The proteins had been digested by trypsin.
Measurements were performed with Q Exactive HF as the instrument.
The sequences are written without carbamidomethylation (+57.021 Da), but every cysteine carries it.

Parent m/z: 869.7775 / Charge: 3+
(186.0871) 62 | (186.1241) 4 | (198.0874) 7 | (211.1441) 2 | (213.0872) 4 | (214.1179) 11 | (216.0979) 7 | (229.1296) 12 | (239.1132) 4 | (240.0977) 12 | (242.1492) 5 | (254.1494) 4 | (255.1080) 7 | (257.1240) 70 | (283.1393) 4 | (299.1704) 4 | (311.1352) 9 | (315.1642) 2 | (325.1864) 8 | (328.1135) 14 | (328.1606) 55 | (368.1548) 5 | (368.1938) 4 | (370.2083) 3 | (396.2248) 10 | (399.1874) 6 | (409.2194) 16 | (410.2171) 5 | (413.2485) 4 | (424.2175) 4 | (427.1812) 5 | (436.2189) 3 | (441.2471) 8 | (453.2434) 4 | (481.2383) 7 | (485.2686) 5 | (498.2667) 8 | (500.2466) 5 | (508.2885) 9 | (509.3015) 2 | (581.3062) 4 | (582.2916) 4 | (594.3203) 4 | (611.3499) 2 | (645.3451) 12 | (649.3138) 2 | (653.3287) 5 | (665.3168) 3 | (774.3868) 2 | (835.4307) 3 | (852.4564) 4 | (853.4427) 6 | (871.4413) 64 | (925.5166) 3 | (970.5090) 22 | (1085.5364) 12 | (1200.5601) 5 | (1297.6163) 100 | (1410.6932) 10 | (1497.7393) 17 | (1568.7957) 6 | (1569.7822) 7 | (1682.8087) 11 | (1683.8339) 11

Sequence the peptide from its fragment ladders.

Neutral mass 2606.311 Da (precursor m/z 869.7775, 3+).

y series, read from the C-terminus, beginning at water plus a proton (19.018):
y 409.2194: +390.2016 = an open gap
y 508.2885: +99.0691 = V
y 645.3451: +137.0566 = H
y 774.3868: +129.0417 = E
y 871.4413: +97.0545 = P
y 970.5090: +99.0677 = V
y 1085.5364: +115.0274 = D
y 1200.5601: +115.0237 = D
y 1297.6163: +97.0562 = P
y 1410.6932: +113.0769 = L/I
y 1497.7393: +87.0461 = S
y 1682.8087: +185.0694 = a mass that would fit A + N, or G + Q
Step from the final y ion to the whole peptide (MH+): 924.51 = an open gap

Start at 1.007 (a proton) and follow the b series from the N-terminus:
b2 186.0871: +185.0798 = a mass that would fit A + N, or G + Q
b3 257.1240: +71.0369 = A
b4 328.1606: +71.0366 = A
b5 441.2471: +113.0865 = L/I
b6 498.2667: +57.0196 = G
b7 611.3499: +113.0832 = L/I
b 925.5166: +314.1667 = a mass that would fit K + W

That gives [185.0798 Da]AALGL[314.1667 Da][185.0694 Da]SLPDDVPEHV[390.2016 Da]; these steps do not settle the rest. Each L may be isoleucine.

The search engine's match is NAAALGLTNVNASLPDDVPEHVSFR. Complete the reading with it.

NA weighs 185.080, for the gap of 185.0798.
TNV weighs 314.159, for the gap of 314.1667.
NA weighs 185.080, for the gap of 185.0694.
SFR weighs 390.202, for the gap of 390.2016.
Peptide mass: 2606.309 Da (calculated).

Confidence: near certain, 99%
Explained peaks: b2 186.0871, int. NV-CO 186.1241, int. TN-H2O 198.0874, int. LP 211.1441, int. PD 213.0872, int. NV 214.1179, int. TN 216.0979, a3 229.1296, b3-H2O 239.1132, b3-NH3 240.0977, int. ALG 242.1492, b3 257.1240, b4-NH3 311.1352, int. TNV 315.1642, int. PDD 328.1135, b4 328.1606, y3 409.2194, a5 413.2485, b5-NH3 424.2175, int. PDDV 427.1812, y7^2+ 436.2189, b5 441.2471, b6-NH3 481.2383, b6 498.2667, y4 508.2885, b7-NH3 594.3203, b7 611.3499, y5 645.3451, y11^2+ 649.3138, y6 774.3868, y7 871.4413, b10 925.5166, y8 970.5090, y9 1085.5364, y10 1200.5601, y11 1297.6163, y12 1410.6932, y13 1497.7393, y15 1682.8087